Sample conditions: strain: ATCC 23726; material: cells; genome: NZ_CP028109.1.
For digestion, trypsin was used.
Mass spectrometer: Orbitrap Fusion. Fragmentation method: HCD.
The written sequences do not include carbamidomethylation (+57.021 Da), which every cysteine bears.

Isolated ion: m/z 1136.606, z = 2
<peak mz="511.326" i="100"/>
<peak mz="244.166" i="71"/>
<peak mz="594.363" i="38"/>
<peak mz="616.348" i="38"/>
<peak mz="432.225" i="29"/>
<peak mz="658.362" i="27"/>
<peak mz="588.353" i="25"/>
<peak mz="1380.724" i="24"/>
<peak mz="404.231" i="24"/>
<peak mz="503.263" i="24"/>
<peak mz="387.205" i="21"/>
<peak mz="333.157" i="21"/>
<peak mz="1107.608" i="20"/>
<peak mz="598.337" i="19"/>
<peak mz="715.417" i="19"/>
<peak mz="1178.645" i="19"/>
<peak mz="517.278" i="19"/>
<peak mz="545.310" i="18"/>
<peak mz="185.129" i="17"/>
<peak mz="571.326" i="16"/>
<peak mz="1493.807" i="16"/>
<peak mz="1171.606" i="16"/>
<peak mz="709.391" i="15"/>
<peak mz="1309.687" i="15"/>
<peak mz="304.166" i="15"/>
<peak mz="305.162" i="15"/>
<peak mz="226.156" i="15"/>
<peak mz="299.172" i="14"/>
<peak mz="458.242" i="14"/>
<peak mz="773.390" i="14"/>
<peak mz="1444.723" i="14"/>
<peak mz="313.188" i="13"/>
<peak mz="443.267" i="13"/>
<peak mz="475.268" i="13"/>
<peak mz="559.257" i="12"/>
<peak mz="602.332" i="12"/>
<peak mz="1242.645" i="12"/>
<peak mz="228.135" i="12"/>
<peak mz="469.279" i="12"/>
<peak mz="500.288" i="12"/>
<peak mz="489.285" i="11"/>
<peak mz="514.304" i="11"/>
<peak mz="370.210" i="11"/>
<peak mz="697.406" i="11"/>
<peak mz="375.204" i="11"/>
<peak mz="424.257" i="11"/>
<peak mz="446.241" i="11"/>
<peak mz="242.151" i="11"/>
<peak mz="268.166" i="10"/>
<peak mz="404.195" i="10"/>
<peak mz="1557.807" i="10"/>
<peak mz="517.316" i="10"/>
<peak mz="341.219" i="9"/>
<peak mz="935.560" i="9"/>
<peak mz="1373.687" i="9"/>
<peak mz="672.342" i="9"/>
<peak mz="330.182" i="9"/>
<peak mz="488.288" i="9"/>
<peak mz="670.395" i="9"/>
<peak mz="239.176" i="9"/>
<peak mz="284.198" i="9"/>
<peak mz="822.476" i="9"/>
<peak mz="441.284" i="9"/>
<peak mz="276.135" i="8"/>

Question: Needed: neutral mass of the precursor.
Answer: 2271.197 Da, found by subtracting 1.00728 from the m/z and multiplying the difference by 2.

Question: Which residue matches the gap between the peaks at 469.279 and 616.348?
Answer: Peak-to-peak difference 147.069; matches phenylalanine (F), residue mass 147.068.

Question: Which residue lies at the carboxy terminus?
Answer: K (lysine).

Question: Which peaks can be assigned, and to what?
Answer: 511.326 = y5; 244.166 = y2; 594.363 = y6-CH4SO; 616.348 = b7; 658.362 = y6; 588.353 = a7; 1380.724 = y14-CH4SO; 387.205 = int. IAMA; 333.157 = int. GAGF; 1107.608 = y11-CH4SO; 598.337 = b7-H2O; 715.417 = b8; 1178.645 = y12-CH4SO; 185.129 = b2; 1493.807 = y15-CH4SO; 1171.606 = y11; 709.391 = y7-CH4SO; 1309.687 = y13-CH4SO; 304.166 = int. GFV; 226.156 = y2-H2O; 299.172 = int. AVGA; 773.390 = y7; 1444.723 = y14; 1242.645 = y12; 228.135 = int. AVG; 469.279 = b6; 697.406 = b8-H2O; 375.204 = int. AGFV; 268.166 = int. PGL; 1557.807 = y15; 341.219 = b4; 935.560 = y9-CH4SO; 1373.687 = y13; 284.198 = b3; 822.476 = y8-CH4SO; 441.284 = a6; 276.135 = int. AGF

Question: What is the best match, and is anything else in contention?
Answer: LAVGAGFVIAMAGDIIDM(ox)PGLPK (prob. 0.99)

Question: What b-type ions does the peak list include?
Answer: b2, b3, b4, b6, b7 and b8.